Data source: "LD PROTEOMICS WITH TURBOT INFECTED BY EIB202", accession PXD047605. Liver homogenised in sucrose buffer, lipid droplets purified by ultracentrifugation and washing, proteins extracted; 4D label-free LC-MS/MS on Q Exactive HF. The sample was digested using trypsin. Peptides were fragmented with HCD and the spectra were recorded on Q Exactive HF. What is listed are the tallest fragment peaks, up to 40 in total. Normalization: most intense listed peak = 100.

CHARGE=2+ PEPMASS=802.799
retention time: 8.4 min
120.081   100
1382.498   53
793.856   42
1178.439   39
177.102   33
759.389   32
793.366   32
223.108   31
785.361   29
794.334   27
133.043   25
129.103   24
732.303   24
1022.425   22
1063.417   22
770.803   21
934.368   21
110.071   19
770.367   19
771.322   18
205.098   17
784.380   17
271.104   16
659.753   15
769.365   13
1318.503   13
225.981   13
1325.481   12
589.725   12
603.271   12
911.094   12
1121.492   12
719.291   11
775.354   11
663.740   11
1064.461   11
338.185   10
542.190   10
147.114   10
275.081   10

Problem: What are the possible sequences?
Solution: KEESEESDEDM[+15.9949]GFG - near certain

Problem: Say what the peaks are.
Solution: 223.11 y_2, 542.19 y_5, 603.27 b_5, 732.30 b_6, 934.37 b_8, 1063.42 b_9, 1178.44 b_10, 589.73 b_10++, 1325.48 b_11, 1382.50 b_12, 205.10 y_2-H2O, 1318.50 b_12-CH4SO, 770.80 prec-CH4SO++, 120.08 F immonium